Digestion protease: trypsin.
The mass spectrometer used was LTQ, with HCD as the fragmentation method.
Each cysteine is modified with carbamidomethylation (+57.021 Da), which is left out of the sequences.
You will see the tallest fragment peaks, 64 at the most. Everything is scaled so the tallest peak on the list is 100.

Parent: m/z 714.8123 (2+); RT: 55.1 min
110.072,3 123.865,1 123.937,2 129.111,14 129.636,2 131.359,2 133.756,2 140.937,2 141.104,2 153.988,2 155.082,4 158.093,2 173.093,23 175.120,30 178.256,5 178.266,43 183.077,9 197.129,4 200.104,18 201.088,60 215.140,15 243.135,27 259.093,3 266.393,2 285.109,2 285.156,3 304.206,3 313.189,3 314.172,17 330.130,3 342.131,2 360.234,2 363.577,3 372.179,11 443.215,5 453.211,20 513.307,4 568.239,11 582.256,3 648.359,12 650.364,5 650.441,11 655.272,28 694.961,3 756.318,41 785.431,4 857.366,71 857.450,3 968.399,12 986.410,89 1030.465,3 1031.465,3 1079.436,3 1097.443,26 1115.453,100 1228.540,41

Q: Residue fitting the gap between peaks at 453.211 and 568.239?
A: The gap amounts to 115.028; the matching residue is aspartate (D) at residue mass 115.027.

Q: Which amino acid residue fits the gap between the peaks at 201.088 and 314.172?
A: The gap equals 113.084 and corresponds to leucine or isoleucine (L/I), which has a residue mass of 113.084.

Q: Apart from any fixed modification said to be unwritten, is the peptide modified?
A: Yes, deamidation on Q2.

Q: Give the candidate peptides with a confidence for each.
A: AQ[+0.9840]IEETTSDYDR, 98%

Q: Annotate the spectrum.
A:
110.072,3 [unassigned] 123.865,1 [unassigned] 123.937,2 [unassigned] 129.111,14 [unassigned] 129.636,2 [unassigned] 131.359,2 [unassigned] 133.756,2 [unassigned] 140.937,2 [unassigned] 141.104,2 [unassigned] 153.988,2 [unassigned] 155.082,4 [unassigned] 158.093,2 [y1-NH3] 173.093,23 [a2] 175.120,30 [y1] 178.256,5 [unassigned] 178.266,43 [unassigned] 183.077,9 [b2-H2O] 197.129,4 [unassigned] 200.104,18 [unassigned] 201.088,60 [b2] 215.140,15 [int. Q[+0.9840]I-CO] 243.135,27 [int. Q[+0.9840]I] 259.093,3 [int. EE] 266.393,2 [unassigned] 285.109,2 [unassigned] 285.156,3 [unassigned] 304.206,3 [unassigned] 313.189,3 [unassigned] 314.172,17 [b3] 330.130,3 [unassigned] 342.131,2 [unassigned] 360.234,2 [unassigned] 363.577,3 [unassigned] 372.179,11 [int. Q[+0.9840]IE] 443.215,5 [b4] 453.211,20 [y3] 513.307,4 [unassigned] 568.239,11 [y4] 582.256,3 [unassigned] 648.359,12 [unassigned] 650.364,5 [unassigned] 650.441,11 [unassigned] 655.272,28 [y5] 694.961,3 [unassigned] 756.318,41 [y6] 785.431,4 [unassigned] 857.366,71 [y7] 857.450,3 [unassigned] 968.399,12 [y8-H2O] 986.410,89 [y8] 1030.465,3 [unassigned] 1031.465,3 [unassigned] 1079.436,3 [unassigned] 1097.443,26 [y9-H2O] 1115.453,100 [y9] 1228.540,41 [y10]